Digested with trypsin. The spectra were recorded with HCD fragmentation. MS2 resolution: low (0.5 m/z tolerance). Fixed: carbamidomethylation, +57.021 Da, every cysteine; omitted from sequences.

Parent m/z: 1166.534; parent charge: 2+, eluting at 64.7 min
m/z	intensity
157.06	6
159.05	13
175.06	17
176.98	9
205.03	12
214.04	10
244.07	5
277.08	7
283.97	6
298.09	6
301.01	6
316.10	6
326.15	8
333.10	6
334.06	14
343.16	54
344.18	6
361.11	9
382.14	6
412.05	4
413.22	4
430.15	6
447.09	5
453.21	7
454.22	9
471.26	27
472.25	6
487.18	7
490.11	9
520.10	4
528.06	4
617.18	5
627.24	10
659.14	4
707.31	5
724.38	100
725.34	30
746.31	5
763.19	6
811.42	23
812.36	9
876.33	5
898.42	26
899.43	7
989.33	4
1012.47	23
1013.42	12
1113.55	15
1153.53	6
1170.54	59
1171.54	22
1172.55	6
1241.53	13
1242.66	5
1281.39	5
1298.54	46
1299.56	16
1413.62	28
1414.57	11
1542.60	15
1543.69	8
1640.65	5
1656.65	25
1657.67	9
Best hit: (+43.01)-IGFEWNEDGAGTNSSPGVQPAR 60%
Fragment matches: immonium W at 159.05, y1 at 175.06, b2 at 214.04, y3-NH3 at 326.15, a3 at 333.10, y3 at 343.16, b3 at 361.11, y4-H2O at 453.21, y4-NH3 at 454.22, y4 at 471.26, b4 at 490.11, y6 at 627.24, y7 at 724.38, y7 iso1 at 725.34, y8 at 811.42, y8 iso1 at 812.36, y9 at 898.42, y9 iso1 at 899.43, y10 at 1012.47, y10 iso1 at 1013.42, y11 at 1113.55, y12-NH3 at 1153.53, y12 at 1170.54, y12 iso1 at 1171.54, y13 at 1241.53, y13 iso1 at 1242.66, y14 at 1298.54, y14 iso1 at 1299.56, y15 at 1413.62, y15 iso1 at 1414.57, y16 at 1542.60, y16 iso1 at 1543.69, y17 at 1656.65, y17 iso1 at 1657.67